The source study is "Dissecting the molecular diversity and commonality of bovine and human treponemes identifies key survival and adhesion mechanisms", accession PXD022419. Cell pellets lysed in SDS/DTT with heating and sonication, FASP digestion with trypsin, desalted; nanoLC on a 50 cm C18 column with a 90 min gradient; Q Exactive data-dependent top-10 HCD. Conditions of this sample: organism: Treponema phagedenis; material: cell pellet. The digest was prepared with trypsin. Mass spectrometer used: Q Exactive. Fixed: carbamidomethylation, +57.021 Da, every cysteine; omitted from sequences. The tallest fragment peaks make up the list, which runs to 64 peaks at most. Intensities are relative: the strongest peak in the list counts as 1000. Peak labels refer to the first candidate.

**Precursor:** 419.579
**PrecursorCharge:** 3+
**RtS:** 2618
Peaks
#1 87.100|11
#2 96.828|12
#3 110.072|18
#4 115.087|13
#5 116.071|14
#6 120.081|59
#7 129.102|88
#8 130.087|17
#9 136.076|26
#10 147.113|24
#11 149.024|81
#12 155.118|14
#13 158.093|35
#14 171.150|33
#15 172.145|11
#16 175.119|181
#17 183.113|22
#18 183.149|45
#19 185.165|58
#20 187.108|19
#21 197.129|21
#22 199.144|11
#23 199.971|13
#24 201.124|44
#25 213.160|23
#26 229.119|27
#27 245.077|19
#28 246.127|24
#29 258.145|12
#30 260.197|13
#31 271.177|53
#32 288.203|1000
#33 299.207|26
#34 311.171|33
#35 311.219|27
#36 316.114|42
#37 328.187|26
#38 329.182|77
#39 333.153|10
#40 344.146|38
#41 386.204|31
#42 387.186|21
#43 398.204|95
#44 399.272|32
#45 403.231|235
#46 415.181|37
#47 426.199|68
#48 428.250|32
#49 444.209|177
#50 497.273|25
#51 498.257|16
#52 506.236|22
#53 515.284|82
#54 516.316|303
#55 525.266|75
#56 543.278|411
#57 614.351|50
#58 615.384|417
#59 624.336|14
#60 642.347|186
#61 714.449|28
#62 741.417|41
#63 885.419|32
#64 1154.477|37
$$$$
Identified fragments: 175.119 (y1) | 288.203 (y2) | 403.231 (y3) | 516.316 (y4) | 615.384 (y5) | 714.449 (y6) | 329.182 (b3) | 444.209 (b4) | 543.278 (b5) | 642.347 (b6) | 741.417 (b7) | 158.093 (y1-NH3) | 271.177 (y2-NH3) | 386.204 (y3-NH3) | 183.113 (b2-NH3) | 311.171 (b3-H2O) | 426.199 (b4-H2O) | 525.266 (b5-H2O) | 624.336 (b6-H2O) | 172.145 (a2) | 515.284 (a5) | 614.351 (a6) | 171.150 (internal VV-CO) | 185.165 (internal VI-CO) | 199.144 (internal VV) | 201.124 (internal ID-CO) | 213.160 (internal VI) | 229.119 (internal ID) | 245.077 (internal ED) | 316.114 (internal AED) | 328.187 (internal VID) | 344.146 (internal EDV) | 415.181 (internal AEDV)
Matches:
1. KAEDVVVIDLR 99%
Modifications: none | Chemical formula: C55H97N15O18 | Calculated monoisotopic mass: 1255.7136 Da | Matched intensity: 81% | Backbone bonds with an ion: 8 of 10 | From protein: Ribosomal silencing factor RsfS (rsfS, A0A0B7GYD0) | Position in protein: 18-28